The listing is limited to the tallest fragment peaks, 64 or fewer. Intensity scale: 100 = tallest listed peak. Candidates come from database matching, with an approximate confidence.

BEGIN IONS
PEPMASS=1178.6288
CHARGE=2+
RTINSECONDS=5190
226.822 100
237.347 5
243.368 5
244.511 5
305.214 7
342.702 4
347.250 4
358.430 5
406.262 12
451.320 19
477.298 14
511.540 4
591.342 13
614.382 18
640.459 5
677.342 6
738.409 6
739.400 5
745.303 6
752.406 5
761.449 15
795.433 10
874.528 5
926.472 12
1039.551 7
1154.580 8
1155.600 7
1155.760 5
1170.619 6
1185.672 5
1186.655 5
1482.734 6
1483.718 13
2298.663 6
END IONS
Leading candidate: [TMTpro]-TANFGMLDQAEIFYK[TMTpro] (99%)
Calculated monoisotopic mass: 2355.2430 Da | Precursor error: +0.0 ppm | Explained intensity: 41% | Species: Bdellovibrio bacteriovorus | Stretches of unproven order: Q9-E11
Peak annotations:
451.32  y1
614.38  y2
761.45  y3
477.30  b2
591.34  b3
926.47  b6
406.26  b1
795.43  b5
1154.58  b8
305.21  whole tag
1039.55  b7
738.41  b4
874.53  y4

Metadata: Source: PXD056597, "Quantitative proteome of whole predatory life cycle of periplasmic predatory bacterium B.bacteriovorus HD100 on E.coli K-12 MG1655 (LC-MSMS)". The material is from Bdellovibrio bacteriovorus HD100. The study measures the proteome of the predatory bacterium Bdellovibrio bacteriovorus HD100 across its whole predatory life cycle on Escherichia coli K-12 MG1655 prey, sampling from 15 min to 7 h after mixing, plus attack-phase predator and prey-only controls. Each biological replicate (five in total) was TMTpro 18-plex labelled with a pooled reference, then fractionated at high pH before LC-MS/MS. Sample conditions: strain: HD100 and K-12 MG1655; material: cell pellet; genotype: wild type; medium: Ca/HEPES buffer. The protease used was trypsin. Acquisition instrument: Orbitrap Fusion Lumos.